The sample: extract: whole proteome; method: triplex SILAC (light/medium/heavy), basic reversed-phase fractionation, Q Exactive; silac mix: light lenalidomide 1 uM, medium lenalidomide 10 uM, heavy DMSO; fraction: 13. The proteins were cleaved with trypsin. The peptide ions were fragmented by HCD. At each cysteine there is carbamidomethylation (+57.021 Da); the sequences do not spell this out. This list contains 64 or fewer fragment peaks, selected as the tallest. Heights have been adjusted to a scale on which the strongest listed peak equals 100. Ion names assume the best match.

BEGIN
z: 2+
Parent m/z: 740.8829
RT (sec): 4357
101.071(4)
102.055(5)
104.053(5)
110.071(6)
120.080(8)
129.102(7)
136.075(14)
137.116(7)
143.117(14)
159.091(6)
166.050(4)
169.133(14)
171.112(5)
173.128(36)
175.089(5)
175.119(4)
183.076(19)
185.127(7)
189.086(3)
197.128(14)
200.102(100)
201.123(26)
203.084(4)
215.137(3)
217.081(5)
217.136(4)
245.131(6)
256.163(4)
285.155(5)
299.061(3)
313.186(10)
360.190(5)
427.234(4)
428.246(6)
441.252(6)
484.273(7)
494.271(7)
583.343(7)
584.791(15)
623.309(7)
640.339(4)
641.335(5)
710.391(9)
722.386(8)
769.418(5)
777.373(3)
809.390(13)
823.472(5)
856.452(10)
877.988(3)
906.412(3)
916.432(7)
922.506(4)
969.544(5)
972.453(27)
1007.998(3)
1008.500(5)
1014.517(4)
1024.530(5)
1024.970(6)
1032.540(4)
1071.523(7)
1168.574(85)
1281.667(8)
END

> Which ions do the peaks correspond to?
101.071: imm Q; 102.055: imm E; 136.075: imm Y; 159.091: imm W; 169.133: internal PV-CO; 175.119: y1; 183.076: b2-NH3; 197.128: internal PV; 200.102: b2; 313.186: b3; 360.190: internal PVY; 494.271: y4; 584.791: y9++; 623.309: y5; 641.335: y10++; 809.390: y6; 972.453: y7; 1071.523: y8; 1168.574: y9; 1281.667: y10

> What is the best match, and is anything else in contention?
AQIPVYWEGYVR
ID confidence: 0.99

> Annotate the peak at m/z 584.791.
The identity of the m/z 584.791 peak is y9++: the last 9 residues (PVYWEGYVR), charge 2+.

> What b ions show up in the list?
b2 and b3.